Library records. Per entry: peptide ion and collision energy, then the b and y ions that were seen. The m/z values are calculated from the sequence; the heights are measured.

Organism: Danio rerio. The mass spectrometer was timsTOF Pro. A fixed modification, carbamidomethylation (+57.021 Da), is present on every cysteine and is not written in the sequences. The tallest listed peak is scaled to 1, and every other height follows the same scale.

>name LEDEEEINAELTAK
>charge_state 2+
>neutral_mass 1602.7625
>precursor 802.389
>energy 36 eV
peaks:
218.150,0.52 (y2)
243.134,0.78 (b2)
319.198,0.75 (y3)
358.161,0.67 (b3)
432.282,0.94 (y4)
487.203,0.93 (b4)
561.324,0.79 (y5)
616.246,0.72 (b5)
632.361,0.60 (y6)
745.289,0.96 (b6)
746.404,1.00 (y7)
858.373,0.58 (b7)
859.488,0.96 (y8)
972.416,0.26 (b8)
988.531,0.41 (y9)
1043.453,0.11 (b9)
1117.573,0.30 (y10)
1172.495,0.32 (b10)
1361.643,0.41 (y12)
1490.686,0.12 (y13)
//

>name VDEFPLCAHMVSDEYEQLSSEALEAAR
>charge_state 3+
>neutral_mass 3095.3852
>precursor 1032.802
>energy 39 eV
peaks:
317.193,1.00 (y3)
344.145,0.36 (b3)
446.236,0.55 (y4)
491.214,0.47 (b4)
559.320,0.19 (y5)
630.357,0.40 (y6)
798.381,0.40 (y14 2+)
846.432,0.45 (y8)
933.464,0.77 (y9)
1046.548,0.64 (y10)
1125.988,0.62 (b19 2+)
1269.544,0.72 (b22 2+)
//

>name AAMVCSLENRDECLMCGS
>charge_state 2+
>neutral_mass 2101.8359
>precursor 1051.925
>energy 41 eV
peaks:
274.122,0.98 (b3)
323.102,1.00 (y3)
373.190,0.31 (b4)
454.142,0.46 (y4)
533.221,0.41 (b5)
567.227,0.41 (y5)
620.253,0.37 (b6)
727.257,0.09 (y6)
733.337,0.21 (b7)
856.300,0.09 (y7)
862.380,0.29 (b8)
1127.428,0.25 (y9)
1132.524,0.46 (b10)
1241.471,0.18 (y10)
1376.593,0.21 (b12)
//

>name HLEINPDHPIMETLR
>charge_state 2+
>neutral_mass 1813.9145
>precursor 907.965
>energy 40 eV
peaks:
380.193,0.19 (b3)
493.277,0.51 (b4)
607.320,0.53 (b5)
859.471,0.19 (y7)
956.458,0.19 (b8)
996.530,0.85 (y8)
1166.595,0.38 (b10)
1208.609,1.00 (y10)
1322.652,0.57 (y11)
//

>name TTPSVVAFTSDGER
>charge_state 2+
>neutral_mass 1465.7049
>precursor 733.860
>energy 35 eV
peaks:
203.103,0.52 (b2)
300.155,0.34 (b3)
304.162,0.10 (y2)
361.183,1.00 (y3)
387.187,0.43 (b4)
476.210,0.52 (y4)
486.256,0.64 (b5)
563.242,0.73 (y5)
585.324,0.23 (b6)
656.361,0.76 (b7)
664.290,0.59 (y6)
811.358,0.81 (y7)
882.395,0.88 (y8)
981.464,0.41 (y9)
1080.532,0.74 (y10)
1167.564,0.53 (y11)
1264.617,0.13 (y12)
//

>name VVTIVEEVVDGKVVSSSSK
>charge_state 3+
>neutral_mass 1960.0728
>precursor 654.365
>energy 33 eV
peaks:
300.192,0.48 (b3)
408.209,1.00 (y4)
413.276,0.32 (b4)
495.241,0.08 (y5)
497.264,0.59 (y10 2+)
512.344,0.22 (b5)
594.309,0.61 (y6)
660.854,0.48 (y13 2+)
693.378,0.44 (y7)
725.375,0.44 (y14 2+)
770.429,0.20 (b7)
774.909,0.10 (y15 2+)
831.451,0.58 (y16 2+)
878.494,0.42 (y9)
881.975,0.47 (y17 2+)
931.509,0.19 (y18 2+)
993.521,0.21 (y10)
1092.589,0.09 (y11)
1449.743,0.19 (y14)
//

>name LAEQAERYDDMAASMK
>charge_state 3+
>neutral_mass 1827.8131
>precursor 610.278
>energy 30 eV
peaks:
278.153,0.37 (y2)
314.171,0.21 (b3)
365.185,0.07 (y3)
399.709,0.45 (b7 2+)
436.222,0.20 (y4)
442.230,0.31 (b4)
507.260,0.07 (y5)
538.754,0.42 (b9 2+)
594.263,0.31 (y10 2+)
596.267,0.27 (b10 2+)
638.300,0.56 (y6)
658.784,0.10 (y11 2+)
661.788,0.46 (b11 2+)
694.303,0.86 (y12 2+)
697.306,0.44 (b12 2+)
753.327,0.20 (y7)
758.332,0.37 (y13 2+)
822.853,1.00 (y14 2+)
858.372,0.84 (y15 2+)
1031.417,0.07 (y9)
//

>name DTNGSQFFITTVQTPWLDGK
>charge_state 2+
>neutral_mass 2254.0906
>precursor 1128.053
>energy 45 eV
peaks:
204.134,0.52 (y2)
319.161,1.00 (y3)
331.125,0.20 (b3)
388.146,0.18 (b4)
432.245,0.42 (y4)
475.178,0.44 (b5)
603.237,0.23 (b6)
618.325,0.08 (y5)
715.377,0.52 (y6)
750.305,0.37 (b7)
816.425,0.47 (y7)
897.374,0.44 (b8)
944.484,0.07 (y8)
1010.458,0.42 (b9)
1043.552,0.60 (y9)
1111.505,0.34 (b10)
1144.600,0.34 (y10)
1212.553,0.17 (b11)
1245.647,0.40 (y11)
1358.731,0.40 (y12)
1540.728,0.07 (b14)
//

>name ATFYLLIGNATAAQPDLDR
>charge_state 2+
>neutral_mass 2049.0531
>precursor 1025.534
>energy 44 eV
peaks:
290.146,0.75 (y2)
403.230,0.59 (y3)
483.224,1.00 (b4)
596.308,0.22 (b5)
615.310,0.90 (y5)
709.392,0.75 (b6)
743.368,0.76 (y6)
822.476,0.53 (b7)
879.497,0.63 (b8)
1057.527,0.67 (y10)
1228.592,0.47 (y12)
1341.676,0.63 (y13)
//

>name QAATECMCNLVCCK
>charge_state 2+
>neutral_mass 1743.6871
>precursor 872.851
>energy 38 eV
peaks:
271.140,0.37 (b3)
307.143,0.25 (y2)
372.188,0.26 (b4)
467.174,1.00 (y3)
501.230,0.06 (b5)
566.242,0.34 (y4)
661.261,0.12 (b6)
679.327,0.05 (y5)
792.302,0.14 (b7)
793.370,0.26 (y6)
952.332,0.05 (b8)
953.400,0.18 (y7)
1066.375,0.05 (b9)
1084.441,0.36 (y8)
1179.459,0.05 (b10)
1244.471,0.05 (y9)
1278.528,0.16 (b11)
1373.514,0.08 (y10)
1545.599,0.17 (y12)
//

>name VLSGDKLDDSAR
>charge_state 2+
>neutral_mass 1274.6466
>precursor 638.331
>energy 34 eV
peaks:
333.188,0.36 (y3)
448.215,0.37 (y4)
472.240,0.46 (b5)
563.242,1.00 (y5)
676.326,0.20 (y6)
713.419,0.76 (b7)
804.421,0.39 (y7)
976.469,0.36 (y9)
1063.501,0.34 (y10)
1176.585,0.15 (y11)
//

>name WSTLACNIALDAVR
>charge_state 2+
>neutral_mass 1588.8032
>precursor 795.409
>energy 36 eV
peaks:
345.224,0.32 (y3)
375.166,0.15 (b3)
460.251,0.31 (y4)
488.250,0.31 (b4)
559.287,0.13 (b5)
573.336,0.30 (y5)
644.373,1.00 (y6)
757.457,0.17 (y7)
833.361,0.31 (b7)
871.500,0.23 (y8)
946.445,0.26 (b8)
1031.530,0.44 (y9)
1102.567,0.32 (y10)
1130.566,0.22 (b10)
1215.651,0.22 (y11)
1316.699,0.28 (y12)
1403.731,0.07 (y13)
//